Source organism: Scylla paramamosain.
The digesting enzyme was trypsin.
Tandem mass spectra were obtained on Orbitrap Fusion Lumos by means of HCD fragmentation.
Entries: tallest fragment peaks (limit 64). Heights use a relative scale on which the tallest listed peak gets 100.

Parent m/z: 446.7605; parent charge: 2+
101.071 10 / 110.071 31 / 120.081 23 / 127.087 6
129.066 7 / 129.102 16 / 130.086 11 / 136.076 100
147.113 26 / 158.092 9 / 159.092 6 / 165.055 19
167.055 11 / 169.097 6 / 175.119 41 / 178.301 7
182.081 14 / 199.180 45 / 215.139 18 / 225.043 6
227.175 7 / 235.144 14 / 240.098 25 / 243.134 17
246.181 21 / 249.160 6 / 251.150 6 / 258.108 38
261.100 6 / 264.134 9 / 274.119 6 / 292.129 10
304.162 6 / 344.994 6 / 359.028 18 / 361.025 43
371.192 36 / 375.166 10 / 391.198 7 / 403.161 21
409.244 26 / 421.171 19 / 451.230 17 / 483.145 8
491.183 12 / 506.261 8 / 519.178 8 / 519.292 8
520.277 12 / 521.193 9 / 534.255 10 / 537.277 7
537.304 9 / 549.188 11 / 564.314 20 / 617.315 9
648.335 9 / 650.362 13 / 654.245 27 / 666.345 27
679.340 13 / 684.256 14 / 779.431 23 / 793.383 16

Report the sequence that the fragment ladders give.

The precursor appears at m/z 446.7605 with charge 2+; its neutral mass is 891.506 Da.

In the y series, reading runs from the C-terminus and begins at water plus a proton (19.018):
y1 147.113: +128.095 = K
y2 246.181: +99.068 = V
y3 409.244: +163.063 = Y
y4 537.304: +128.060 = Q
y5 666.345: +129.041 = E
y6 779.431: +113.086 = L/I
From the last y ion to the whole peptide (MH+): 113.08 = L/I

The match is ILEQYVK (calculated mass 891.507 Da). Note that the steps do not separate L from I.

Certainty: confident
Peaks accounted for: 147.113: y1 | 246.181: y2 | 409.244: y3 | 537.304: y4 | 666.345: y5 | 779.431: y6 | 227.175: b2 | 129.102: y1-H2O | 130.086: y1-NH3 | 519.292: y4-H2O | 520.277: y4-NH3 | 648.335: y5-H2O | 199.180: a2 | 371.192: int(LEQ) | 391.198: int(QYV) | 403.161: int(EQY-H2O) | 421.171: int(EQY) | 534.255: int(LEQY) | 101.071: Imm-Q | 136.076: Imm-Y